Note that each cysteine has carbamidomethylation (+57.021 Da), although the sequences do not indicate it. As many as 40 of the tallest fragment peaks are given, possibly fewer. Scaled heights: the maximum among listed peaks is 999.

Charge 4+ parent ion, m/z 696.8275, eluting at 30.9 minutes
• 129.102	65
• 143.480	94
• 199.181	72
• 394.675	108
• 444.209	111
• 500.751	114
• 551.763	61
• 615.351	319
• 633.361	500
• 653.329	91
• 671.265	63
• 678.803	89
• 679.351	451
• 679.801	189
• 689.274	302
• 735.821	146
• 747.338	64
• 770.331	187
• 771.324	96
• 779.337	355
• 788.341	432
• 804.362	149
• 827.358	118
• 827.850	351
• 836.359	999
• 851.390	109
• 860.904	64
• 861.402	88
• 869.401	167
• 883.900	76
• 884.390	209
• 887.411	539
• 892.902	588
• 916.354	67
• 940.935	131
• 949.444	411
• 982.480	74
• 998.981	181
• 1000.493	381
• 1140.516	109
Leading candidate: no peptide assigned

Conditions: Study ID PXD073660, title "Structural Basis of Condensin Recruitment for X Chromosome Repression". This one is from Caenorhabditis elegans. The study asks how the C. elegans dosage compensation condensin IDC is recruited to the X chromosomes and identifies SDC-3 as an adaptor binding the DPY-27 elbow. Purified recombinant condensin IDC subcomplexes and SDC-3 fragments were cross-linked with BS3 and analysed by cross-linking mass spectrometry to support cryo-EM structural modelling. Sample conditions: treatment: BS3 cross-linking; dose: 0.5 mM BS3; extract: in-gel trypsin digest of cross-linked bands. Proteins were proteolysed with trypsin. Instrument of acquisition: Orbitrap Ascend.